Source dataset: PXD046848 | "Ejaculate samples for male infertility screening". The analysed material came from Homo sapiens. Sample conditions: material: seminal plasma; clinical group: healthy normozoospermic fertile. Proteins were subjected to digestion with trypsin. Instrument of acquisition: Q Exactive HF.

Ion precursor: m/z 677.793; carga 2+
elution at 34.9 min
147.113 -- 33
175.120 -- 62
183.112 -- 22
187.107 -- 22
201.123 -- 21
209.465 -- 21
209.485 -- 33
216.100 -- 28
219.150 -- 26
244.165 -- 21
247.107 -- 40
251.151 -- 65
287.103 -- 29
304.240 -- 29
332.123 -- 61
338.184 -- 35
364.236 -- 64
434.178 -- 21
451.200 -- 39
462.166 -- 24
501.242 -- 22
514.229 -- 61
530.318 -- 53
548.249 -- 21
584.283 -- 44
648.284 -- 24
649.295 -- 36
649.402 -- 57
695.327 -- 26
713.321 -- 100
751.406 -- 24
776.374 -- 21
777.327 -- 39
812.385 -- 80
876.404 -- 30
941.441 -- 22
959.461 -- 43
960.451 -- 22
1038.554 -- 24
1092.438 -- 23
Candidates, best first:
1) GE[-18.0106]YFVEM[+15.9949]YYR (high, 85%)
Formula: C64H83N13O18S; Share of listed intensity explained: 23%; Species: Homo sapiens; Residues whose order the peaks leave open: G1-Y3, M7-Y8
Marked peaks: y1+ = 175.120, y2+ = 338.184, y4+ = 648.284, y5+ = 777.327, y6+ = 876.404, b3+ = 332.123, y4-CH4SO+ = 584.283, y7-CH4SO+ = 959.461